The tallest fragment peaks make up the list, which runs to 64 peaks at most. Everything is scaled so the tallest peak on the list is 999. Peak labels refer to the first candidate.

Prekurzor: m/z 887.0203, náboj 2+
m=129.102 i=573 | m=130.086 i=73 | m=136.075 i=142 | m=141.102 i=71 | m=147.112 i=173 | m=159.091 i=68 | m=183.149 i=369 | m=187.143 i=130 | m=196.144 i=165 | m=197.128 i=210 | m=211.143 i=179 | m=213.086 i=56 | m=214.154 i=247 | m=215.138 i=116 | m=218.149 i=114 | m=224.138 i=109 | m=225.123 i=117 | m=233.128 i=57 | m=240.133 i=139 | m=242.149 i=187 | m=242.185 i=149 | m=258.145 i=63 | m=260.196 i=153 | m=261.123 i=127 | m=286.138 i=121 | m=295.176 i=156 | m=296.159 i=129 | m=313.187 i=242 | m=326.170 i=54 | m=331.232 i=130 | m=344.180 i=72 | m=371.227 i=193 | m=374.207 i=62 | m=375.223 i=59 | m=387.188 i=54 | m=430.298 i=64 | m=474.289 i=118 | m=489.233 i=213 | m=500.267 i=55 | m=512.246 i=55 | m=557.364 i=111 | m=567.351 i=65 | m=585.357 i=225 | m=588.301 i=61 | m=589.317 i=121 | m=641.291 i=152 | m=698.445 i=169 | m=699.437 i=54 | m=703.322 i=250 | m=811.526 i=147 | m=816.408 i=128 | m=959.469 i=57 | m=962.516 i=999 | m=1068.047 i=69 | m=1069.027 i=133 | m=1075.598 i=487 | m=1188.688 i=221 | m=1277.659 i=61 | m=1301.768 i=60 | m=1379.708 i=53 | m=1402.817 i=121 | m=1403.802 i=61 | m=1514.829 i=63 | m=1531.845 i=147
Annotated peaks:
129.102,y1-H2O
130.086,y1-NH3
136.075,Y immonium
147.112,y1
183.149,int. LP-CO
187.143,int. TL-CO
197.128,int. TL-H2O
211.143,int. LP
215.138,int. TL
233.128,int. PY-CO
240.133,int. KE-H2O
242.185,b2
258.145,int. KE
260.196,y2
261.123,int. PY
326.170,int. ETL-H2O
344.180,int. ETL
371.227,b3
374.207,int. LPY
375.223,y3
474.289,y4
489.233,int. PYLD
557.364,a5
567.351,b5-H2O
585.357,b5
588.301,int. PYLDV
589.317,y5
698.445,b6
703.322,int. PYLDVD
811.526,b7
962.516,y8
1075.598,y9
1188.688,y10
1301.768,y11
1402.817,y12
1514.829,y13-NH3
1531.845,y13
Suggested sequence: IKETLILPYLDVDLK, probability 99%
Formula: C84H141N17O24 | Theoretical neutral mass: 1772.0335 Da | Mass error: -4.2 ppm | Backbone bonds with an ion: 11 of 14 | Protein's organism: Mytilus edulis

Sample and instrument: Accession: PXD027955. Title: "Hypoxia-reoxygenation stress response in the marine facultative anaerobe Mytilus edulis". The sample comes from Mytilus edulis. Sample details: material: digestive gland mitochondria; extract: phosphoprotein enrichment; treatment: hypoxia-reoxygenation (10 min anoxia, 15 min reoxygenation). Cleaved with trypsin. The peptides were measured on Q Exactive.